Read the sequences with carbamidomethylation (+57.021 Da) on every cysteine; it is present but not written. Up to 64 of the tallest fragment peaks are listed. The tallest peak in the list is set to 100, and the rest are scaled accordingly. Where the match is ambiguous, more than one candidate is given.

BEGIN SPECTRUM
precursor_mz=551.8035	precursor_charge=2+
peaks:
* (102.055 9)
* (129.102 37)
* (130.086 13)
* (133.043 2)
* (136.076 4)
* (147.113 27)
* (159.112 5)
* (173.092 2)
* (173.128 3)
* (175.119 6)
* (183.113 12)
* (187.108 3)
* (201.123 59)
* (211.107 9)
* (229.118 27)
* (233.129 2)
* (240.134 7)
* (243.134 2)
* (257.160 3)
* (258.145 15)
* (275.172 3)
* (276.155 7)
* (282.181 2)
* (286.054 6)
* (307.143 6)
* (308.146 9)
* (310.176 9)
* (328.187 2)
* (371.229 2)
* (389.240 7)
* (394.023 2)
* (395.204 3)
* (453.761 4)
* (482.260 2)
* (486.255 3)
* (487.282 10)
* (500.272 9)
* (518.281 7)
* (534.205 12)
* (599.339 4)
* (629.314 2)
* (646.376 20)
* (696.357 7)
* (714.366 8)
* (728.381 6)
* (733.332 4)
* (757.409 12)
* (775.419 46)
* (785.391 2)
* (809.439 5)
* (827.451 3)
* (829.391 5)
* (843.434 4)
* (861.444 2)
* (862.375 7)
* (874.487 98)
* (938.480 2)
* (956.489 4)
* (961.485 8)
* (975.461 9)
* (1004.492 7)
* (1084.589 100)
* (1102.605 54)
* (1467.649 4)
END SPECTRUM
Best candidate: EVVEKEIEK
Assignment confidence: very high, 99%
Also possible: none
Precursor mass error: +0.6 ppm
Cleavages seen: 8 of 8
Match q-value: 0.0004
Stretches of unproven order: none
Peak labels:
| m/z | ion |
|---|---|
| 102.055 | a1 |
| 129.102 | y1-H2O |
| 130.086 | y1-NH3 |
| 147.113 | y1 |
| 201.123 | a2 |
| 211.107 | b2-H2O |
| 229.118 | b2 |
| 243.134 | int. EI |
| 258.145 | y2-H2O |
| 276.155 | y2 |
| 310.176 | b3-H2O |
| 328.187 | b3 |
| 371.229 | y3-H2O |
| 389.240 | y3 |
| 486.255 | int. VEKE |
| 487.282 | y8++ |
| 500.272 | y4-H2O |
| 518.281 | y4 |
| 646.376 | y5 |
| 696.357 | b6-H2O |
| 714.366 | b6 |
| 757.409 | y6-H2O |
| 775.419 | y6 |
| 809.439 | b7-H2O |
| 827.451 | b7 |
| 874.487 | y7 |
| 938.480 | b8-H2O |
| 956.489 | b8 |
| 1102.605 | parent |

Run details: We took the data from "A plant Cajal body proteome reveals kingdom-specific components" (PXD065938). The sample was obtained from Nicotiana benthamiana. Sample details: material: leaf nuclear fractions and isolated Cajal bodies; extract: fluorescence-activated sorted nuclei and particles, crosslink reversed; method: label-free, Orbitrap Exploris 480, top20 HCD; pooled peak list. Proteolytic enzyme: trypsin. Note that fragments of known charge are reported as if singly charged.